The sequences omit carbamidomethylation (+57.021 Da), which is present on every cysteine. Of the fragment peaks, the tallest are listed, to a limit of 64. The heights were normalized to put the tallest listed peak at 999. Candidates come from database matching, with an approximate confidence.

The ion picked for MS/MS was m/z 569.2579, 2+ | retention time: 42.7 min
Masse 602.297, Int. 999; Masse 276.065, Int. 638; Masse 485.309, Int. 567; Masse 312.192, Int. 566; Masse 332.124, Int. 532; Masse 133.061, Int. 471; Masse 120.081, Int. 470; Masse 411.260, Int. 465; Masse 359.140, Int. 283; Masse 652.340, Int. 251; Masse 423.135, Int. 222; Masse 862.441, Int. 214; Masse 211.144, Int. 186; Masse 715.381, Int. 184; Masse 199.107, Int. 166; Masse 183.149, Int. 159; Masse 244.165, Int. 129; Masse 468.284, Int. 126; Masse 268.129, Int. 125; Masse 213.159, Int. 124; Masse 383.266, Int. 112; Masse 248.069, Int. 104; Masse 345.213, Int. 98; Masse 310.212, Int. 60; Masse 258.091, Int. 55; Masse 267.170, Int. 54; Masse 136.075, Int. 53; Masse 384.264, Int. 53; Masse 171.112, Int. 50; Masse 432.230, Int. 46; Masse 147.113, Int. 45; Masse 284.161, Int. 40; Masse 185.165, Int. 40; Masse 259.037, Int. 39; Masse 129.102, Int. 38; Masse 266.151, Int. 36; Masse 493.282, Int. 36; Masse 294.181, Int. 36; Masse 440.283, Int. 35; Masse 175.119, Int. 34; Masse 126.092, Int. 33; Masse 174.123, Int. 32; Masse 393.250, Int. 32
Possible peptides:
- DCFIPCTPK 99%
Chemical formula: C49H76N12O15S2
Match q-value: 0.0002
Residues the ladder does not order: D1-C2, P5-C6
Assignments: 147.11 -> y1, 244.17 -> y2, 345.21 -> y3, 602.30 -> y5, 715.38 -> y6, 862.44 -> y7, 276.07 -> b2, 423.14 -> b3, 129.10 -> y1-H2O, 248.07 -> a2, 359.14 -> int. PCT, 120.08 -> Imm-F

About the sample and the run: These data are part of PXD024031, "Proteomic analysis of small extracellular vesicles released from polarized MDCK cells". Organism: Canis lupus familiaris. Digestion: trypsin. Mass spectrometer used: Q Exactive.